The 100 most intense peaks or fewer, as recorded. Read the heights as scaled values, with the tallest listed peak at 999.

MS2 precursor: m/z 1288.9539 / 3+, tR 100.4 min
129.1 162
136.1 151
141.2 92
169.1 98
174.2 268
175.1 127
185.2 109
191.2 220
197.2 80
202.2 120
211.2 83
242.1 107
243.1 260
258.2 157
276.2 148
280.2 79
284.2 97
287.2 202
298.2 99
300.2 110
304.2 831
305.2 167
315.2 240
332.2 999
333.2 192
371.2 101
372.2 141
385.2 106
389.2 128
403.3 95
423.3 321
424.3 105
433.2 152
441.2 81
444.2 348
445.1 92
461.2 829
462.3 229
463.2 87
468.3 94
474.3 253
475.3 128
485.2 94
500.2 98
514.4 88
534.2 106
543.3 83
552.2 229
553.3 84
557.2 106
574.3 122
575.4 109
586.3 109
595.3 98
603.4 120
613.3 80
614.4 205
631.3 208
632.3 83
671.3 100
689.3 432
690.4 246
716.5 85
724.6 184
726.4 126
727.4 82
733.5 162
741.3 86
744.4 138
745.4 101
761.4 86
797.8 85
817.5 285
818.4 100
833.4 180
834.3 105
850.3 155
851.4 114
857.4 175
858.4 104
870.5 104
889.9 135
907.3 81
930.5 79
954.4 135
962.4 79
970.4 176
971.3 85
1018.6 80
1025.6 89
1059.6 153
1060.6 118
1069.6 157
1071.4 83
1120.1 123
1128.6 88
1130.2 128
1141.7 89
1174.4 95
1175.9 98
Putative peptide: W[Dioxidation]LELGLTDEEKQNQLEQLAEQYDELKHEFEK (90%)
Elemental formula: C170H258N42O61; Calculated monoisotopic mass: 3863.8378 Da; Explained intensity: 40%; Bond coverage: 12 of 30; Neutral mass: 3863.840 Da
Identified fragments:
ion	m/z
y2 +EK	276.2
y3 +F	423.3
y4 +E	552.2
y5 +H	689.3
y7 +LK	930.5
y8 +E	1059.6
y16^2	1018.6
b2 +W[Dioxidation]L	332.2
b3 +E	461.2
b4 +L	574.3
b5 +G	631.3
b6 +L	744.4
y1-18	129.1
y5-18	671.3
b6-18	726.4
a2	304.2
y6 or a7	817.5
Y immonium	136.1
y3 M+1	424.3
b3 M+1	462.3
y4 M+1	553.3
b5 M+1	632.3
y5 M+1	690.4
y8 M+1	1060.6

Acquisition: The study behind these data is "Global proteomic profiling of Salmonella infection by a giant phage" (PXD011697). Sample organism: Salmonella phage SPN3US. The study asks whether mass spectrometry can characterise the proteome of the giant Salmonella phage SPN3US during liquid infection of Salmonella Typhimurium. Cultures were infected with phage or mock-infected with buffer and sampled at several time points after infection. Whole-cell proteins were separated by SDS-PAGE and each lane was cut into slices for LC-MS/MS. Experimental condition: material: cells; medium: M9CA medium with glucose. Proteolytic enzyme: trypsin. MS instrument: Orbitrap Fusion Lumos. Fragment m/z values are accurate only to about 0.5.